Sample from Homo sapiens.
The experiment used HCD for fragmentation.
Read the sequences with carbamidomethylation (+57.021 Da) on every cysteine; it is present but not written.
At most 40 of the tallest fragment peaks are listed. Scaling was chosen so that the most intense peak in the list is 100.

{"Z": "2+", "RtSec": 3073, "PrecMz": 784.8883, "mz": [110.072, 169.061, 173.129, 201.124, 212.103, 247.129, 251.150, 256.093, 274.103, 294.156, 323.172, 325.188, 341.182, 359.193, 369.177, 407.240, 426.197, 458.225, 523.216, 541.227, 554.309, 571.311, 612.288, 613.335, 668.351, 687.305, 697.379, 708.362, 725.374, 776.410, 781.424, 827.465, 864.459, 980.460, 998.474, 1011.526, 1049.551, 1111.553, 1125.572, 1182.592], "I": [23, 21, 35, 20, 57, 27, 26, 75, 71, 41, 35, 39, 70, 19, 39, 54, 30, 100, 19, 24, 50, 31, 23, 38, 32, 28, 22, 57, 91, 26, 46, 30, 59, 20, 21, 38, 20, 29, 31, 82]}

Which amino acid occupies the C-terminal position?
Aspartate (D).

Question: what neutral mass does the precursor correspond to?
That works out to 1567.762 Da: (m/z − 1.00728) × 2.

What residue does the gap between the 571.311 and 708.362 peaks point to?
Taking the difference yields 137.051, in agreement with histidine (H), residue mass 137.059.

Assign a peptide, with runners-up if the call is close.
EGSLGNFGVHLPNLD
Reliability: high, 99%

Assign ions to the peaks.
y2 = 247.129, y4 = 458.225, y5 = 571.311, y6 = 708.362, y8 = 864.459, y9 = 1011.526, y10 = 1125.572, y11 = 1182.592, b3 = 274.103, b10 = 998.474, b11 = 1111.553, b2-H2O = 169.061, b3-H2O = 256.093, b4-H2O = 369.177, b5-H2O = 426.197, b6-NH3 = 541.227, b7-H2O = 687.305, b10-H2O = 980.460, int. SL-CO = 173.129, int. SL = 201.124, int. PN = 212.103, int. HL = 251.150, int. GVH = 294.156, int. LPN = 325.188, int. GVHL = 407.240, imm H = 110.072

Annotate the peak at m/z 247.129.
Peak at m/z 247.129, assigned y2: the last 2 residues (LD), charge 1+.

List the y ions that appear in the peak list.
y2, y4, y5, y6, y8, y9, y10 and y11.

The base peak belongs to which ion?
m/z 458.225 is identified as y4, representing the last 4 residues (PNLD), charge 1+.